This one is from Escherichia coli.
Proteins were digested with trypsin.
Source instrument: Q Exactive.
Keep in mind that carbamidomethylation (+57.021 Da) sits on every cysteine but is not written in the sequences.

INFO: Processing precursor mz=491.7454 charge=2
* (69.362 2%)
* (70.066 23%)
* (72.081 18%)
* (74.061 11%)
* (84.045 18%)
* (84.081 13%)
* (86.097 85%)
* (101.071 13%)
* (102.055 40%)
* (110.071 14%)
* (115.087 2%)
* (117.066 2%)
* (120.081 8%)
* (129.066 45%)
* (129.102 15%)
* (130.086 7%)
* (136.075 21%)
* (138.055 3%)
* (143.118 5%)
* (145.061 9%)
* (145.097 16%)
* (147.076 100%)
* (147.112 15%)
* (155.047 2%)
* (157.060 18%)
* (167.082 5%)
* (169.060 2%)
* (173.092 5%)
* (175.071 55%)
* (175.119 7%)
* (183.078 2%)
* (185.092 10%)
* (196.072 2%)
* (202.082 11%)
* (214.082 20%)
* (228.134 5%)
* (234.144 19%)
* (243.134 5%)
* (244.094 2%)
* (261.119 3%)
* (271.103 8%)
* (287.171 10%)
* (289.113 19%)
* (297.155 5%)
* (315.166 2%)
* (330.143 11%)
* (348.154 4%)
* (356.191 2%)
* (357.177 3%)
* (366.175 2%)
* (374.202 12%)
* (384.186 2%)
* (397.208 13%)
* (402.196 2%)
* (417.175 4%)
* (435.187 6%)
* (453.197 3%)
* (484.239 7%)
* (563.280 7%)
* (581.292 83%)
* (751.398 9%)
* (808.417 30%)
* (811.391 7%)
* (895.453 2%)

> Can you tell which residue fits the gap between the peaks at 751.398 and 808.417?
The observed gap, 57.019, agrees with the residue mass of glycine (G), 57.021.

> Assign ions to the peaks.
70.066,imm P
84.081,imm K-NH3
86.097,imm L/I
117.066,int. SG-CO
129.102,y1-H2O
130.086,y1-NH3
136.075,imm Y
145.061,int. SG
147.076,a2
147.112,y1
157.060,b2-H2O
167.082,int. PS-H2O
175.071,b2
185.092,int. PS
202.082,int. SGG
214.082,b3-H2O
228.134,int. GGL
234.144,y2
261.119,a4
271.103,b4-H2O
289.113,b4
315.166,int. SGGL
330.143,int. PSY-H2O
348.154,int. PSY
374.202,a5
384.186,b5-H2O
397.208,y3
402.196,b5
435.187,int. PSYS
484.239,y4
563.280,y5-H2O
581.292,y5
751.398,y7
808.417,y8
895.453,y9

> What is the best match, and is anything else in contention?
{"SSGGLPSYSK": "99%"}

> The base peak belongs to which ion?
m/z 147.076: a2, the first 2 residues (SS), charge 1+, minus CO.